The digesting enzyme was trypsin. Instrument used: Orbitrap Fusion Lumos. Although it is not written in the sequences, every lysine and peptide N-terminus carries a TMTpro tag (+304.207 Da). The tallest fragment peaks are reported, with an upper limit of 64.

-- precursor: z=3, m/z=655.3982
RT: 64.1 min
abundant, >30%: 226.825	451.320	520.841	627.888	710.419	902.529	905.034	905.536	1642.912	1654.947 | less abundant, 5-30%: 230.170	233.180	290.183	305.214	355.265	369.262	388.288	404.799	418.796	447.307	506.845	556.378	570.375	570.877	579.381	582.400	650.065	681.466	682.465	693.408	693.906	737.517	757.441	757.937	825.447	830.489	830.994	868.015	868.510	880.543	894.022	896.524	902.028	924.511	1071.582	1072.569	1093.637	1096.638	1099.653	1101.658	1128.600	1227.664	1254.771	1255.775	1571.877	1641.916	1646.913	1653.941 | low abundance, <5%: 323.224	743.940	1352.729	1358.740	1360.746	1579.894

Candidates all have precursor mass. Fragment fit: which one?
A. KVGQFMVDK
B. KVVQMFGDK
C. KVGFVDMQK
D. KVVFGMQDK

C - KVGFVDMQK. Matched b and y ion counts: 9 for A, 7 for B, 18 for C and 9 for D.

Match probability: 99%
Labelled peaks: 451.320 = y(1), 579.381 = y(2), 710.419 = y(3), 825.447 = y(4), 924.511 = y(5), 1071.582 = y(6), 1128.600 = y(7), 1227.664 = y(8), 737.517 = b(1), 369.262 = b(1)²⁺, 418.796 = b(2)²⁺, 447.307 = b(3)²⁺, 520.841 = b(4)²⁺, 570.375 = b(5)²⁺, 1254.771 = b(6), 627.888 = b(6)²⁺, 693.408 = b(7)²⁺, 757.441 = b(8)²⁺, 305.214 = intact tag, 570.877 = b(5)²⁺ iso1, 693.906 = b(7)²⁺ iso1, 1255.775 = b(6) iso1